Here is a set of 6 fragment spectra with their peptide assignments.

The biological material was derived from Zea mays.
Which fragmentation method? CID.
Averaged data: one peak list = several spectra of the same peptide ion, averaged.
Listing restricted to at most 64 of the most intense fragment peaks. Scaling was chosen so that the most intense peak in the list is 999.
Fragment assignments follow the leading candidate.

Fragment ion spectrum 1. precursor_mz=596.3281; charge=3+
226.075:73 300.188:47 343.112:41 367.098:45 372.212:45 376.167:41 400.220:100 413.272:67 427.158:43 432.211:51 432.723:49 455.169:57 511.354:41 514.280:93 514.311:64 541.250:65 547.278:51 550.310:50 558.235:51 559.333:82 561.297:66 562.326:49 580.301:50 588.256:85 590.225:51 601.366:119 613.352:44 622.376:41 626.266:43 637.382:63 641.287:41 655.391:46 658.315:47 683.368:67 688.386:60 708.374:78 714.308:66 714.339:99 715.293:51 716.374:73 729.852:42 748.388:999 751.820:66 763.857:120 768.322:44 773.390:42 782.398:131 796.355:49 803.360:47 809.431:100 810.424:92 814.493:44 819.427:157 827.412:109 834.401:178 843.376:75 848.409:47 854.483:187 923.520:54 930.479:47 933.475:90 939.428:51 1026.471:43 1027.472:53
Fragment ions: 580.301 [y4]; 748.388 [y6]; 819.427 [y7]; 933.475 [y8]; 300.188 [b3]; 655.391 [b6]; 854.483 [b8]; 637.382 [b6-H2O]
Sequences that fit:
1. VLSEILAQNAPAEYLR	90%
Calculated mass: 1785.9625 Da

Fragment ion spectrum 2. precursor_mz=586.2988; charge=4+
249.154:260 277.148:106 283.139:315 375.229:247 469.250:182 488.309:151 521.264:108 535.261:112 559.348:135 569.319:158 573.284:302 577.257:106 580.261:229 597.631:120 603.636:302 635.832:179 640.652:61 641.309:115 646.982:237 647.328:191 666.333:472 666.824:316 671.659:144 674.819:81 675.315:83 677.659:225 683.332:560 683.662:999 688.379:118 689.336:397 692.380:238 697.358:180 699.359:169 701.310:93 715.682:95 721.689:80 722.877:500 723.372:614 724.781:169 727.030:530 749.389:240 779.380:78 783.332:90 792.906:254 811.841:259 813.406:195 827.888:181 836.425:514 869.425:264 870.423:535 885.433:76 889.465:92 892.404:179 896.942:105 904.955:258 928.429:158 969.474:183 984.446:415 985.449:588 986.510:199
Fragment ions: 375.229 [y3]; 488.309 [y4]; 559.348 [y5]; 688.379 [y6]; 635.832 [y11 2+]; 692.380 [y12 2+]; 749.389 [y13 2+]; 792.906 [y14 2+]; 836.425 [y15 2+]; 904.955 [y16 2+]; 603.636 [y16 3+]; 969.474 [y17 2+]; 689.336 [y18 3+]; 727.030 [y19 3+]; 277.148 [b2]; 827.888 [b14 2+]; 892.404 [b15 2+]; 984.446 [b17 2+]; 249.154 [a2]
Sequences that fit:
1. YIQEHSSNIERPAEEALLSR	99%
Calculated mass: 2341.1662 Da

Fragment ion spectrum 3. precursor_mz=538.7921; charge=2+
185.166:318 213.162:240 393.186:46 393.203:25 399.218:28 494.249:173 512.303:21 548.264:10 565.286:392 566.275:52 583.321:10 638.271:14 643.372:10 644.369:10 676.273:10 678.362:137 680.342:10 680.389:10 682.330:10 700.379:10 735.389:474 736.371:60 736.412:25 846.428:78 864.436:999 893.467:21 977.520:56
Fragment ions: 393.186 [y3]; 494.249 [y4]; 565.286 [y5]; 678.362 [y6]; 735.389 [y7]; 864.436 [y8]; 977.520 [y9]; 213.162 [b2]; 399.218 [b4]; 512.303 [b5]; 548.264 [y5-NH3]; 846.428 [y8-H2O]; 185.166 [a2]
Sequences that fit:
1. VIEGLATMSR	99%
Calculated mass: 1075.5696 Da

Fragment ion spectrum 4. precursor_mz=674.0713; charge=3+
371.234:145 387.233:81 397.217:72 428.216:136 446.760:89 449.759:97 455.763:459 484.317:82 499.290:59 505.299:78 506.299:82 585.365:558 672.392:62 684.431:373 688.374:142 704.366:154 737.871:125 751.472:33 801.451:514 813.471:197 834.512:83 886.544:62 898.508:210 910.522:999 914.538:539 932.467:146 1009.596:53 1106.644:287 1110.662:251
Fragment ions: 371.234 [y3]; 484.317 [y4]; 585.365 [y5]; 684.431 [y6]; 813.471 [y7]; 910.522 [y8]; 455.763 [y8 2+]; 1009.596 [y9]; 505.299 [y9 2+]; 1106.644 [y10]; 688.374 [b5]; 801.451 [b6]; 914.538 [b7]; 506.299 [b8 2+]; 1110.662 [b9]; 446.760 [y8-H2O 2+]; 387.233 [b3-H2O]; 886.544 [a7]; 397.217 [int. PWI]
Sequences that fit:
1. YLKPWIIPVPEVTIVPR	99%
Calculated mass: 2019.1921 Da

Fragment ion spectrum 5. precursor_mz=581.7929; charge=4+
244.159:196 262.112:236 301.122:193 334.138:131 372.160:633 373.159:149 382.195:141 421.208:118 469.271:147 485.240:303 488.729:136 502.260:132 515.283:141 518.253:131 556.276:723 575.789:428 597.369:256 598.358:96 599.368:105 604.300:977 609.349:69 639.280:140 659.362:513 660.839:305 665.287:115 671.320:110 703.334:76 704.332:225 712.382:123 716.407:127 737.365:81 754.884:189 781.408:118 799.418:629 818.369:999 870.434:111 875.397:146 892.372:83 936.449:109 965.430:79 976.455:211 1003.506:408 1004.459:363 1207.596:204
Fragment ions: 244.159 [y2]; 469.271 [y4]; 597.369 [y5]; 712.382 [y6]; 799.418 [y7]; 1003.506 [y9]; 502.260 [y9 2+]; 575.789 [y10 2+]; 1207.596 [y11]; 604.300 [y11 2+]; 660.839 [y12 2+]; 301.122 [b2]; 372.160 [b3]; 485.240 [b4]; 556.276 [b5]; 703.334 [b6]; 818.369 [b7]; 1004.459 [b8]; 781.408 [y7-H2O]; 976.455 [a8]; 262.112 [int. GFG]; 334.138 [int. AFD]; 373.159 [b3 isotope]
Sequences that fit:
1. YHAIAFDWLGFGFSDKPQPK	99%
Calculated mass: 2323.1426 Da

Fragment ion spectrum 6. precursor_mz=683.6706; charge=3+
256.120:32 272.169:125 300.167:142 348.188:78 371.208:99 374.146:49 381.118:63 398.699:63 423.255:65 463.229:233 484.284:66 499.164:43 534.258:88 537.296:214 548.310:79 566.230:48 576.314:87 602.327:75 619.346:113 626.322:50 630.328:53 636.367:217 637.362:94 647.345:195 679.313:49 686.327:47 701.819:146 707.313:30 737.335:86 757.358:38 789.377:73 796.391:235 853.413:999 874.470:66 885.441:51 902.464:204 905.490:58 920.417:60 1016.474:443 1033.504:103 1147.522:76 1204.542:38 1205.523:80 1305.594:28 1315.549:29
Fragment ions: 423.255 [y3]; 537.296 [y4]; 636.367 [y5]; 796.391 [y6]; 398.699 [y6 2+]; 853.413 [y7]; 1016.474 [y8]; 1147.522 [y9]; 1204.542 [y10]; 1305.594 [y11]; 701.819 [y12 2+]; 737.335 [y13 2+]; 300.167 [b2]; 463.229 [b3]; 576.314 [b4]; 647.345 [b5]; 902.464 [b8]; 1033.504 [b9]; 619.346 [y5-NH3]; 272.169 [a2]; 548.310 [a4]; 874.470 [a8]; 348.188 [int. YIA]; 374.146 [int. C[+57.0215]VN]; 381.118 [int. YGC[+57.0215]]; 637.362 [y5 isotope]
Sequences that fit:
1. WLYIAPTGMYGC[+57.0215]VNYLK	99%
Calculated mass: 2047.9900 Da